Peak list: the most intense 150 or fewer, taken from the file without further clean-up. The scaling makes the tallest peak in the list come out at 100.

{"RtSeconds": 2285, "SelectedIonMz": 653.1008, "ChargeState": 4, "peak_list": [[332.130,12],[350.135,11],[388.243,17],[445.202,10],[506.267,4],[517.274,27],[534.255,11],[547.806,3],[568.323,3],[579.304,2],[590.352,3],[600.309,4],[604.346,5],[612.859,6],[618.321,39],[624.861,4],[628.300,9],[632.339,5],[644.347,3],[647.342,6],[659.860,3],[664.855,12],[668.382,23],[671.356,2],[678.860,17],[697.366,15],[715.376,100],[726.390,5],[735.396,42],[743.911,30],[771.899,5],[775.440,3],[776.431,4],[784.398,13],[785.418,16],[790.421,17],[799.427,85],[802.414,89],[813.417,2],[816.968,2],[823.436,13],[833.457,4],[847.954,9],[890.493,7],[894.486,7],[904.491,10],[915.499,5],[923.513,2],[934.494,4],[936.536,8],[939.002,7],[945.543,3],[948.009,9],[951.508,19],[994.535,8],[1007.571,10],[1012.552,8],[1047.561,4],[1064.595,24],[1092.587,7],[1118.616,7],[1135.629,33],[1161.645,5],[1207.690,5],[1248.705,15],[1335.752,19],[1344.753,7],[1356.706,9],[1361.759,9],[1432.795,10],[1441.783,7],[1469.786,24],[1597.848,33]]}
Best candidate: DFSLALKDRFYIQPLSPTEAAAR
Certainty: 99%
Other candidates: none
Mods: none | Calculated mass: 2608.3649 Da | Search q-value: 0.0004 | Precursor neutral mass: 2608.374 Da
What each peak is: 332.13 b3-H2O | 350.14 b3 | 445.20 b4-H2O | 506.27 a5 | 517.27 y5 | 534.26 b5 | 600.31 y6-H2O | 618.32 y6 | 632.34 b16^3 | 647.34 b6 | 678.86 b11^2 | 697.37 y7-H2O | 715.38 y7 | 726.39 b12-H2O^2 | 735.40 b12^2 | 775.44 b7 | 784.40 y8-H2O | 790.42 b13-H2O^2 | 799.43 b13^2 | 802.41 y8 | 847.95 b14^2 | 904.49 b15^2 | 915.50 y9 | 939.00 b16-H2O^2 | 948.01 b16^2 | 994.54 y10-H2O | 1012.55 y10 | 1356.71 b11 | 1441.78 a12 | 1469.79 b12 | 1597.85 b13

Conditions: The sample is from Arabidopsis thaliana. Protein digestion was performed with trypsin. Recorded on Q Exactive.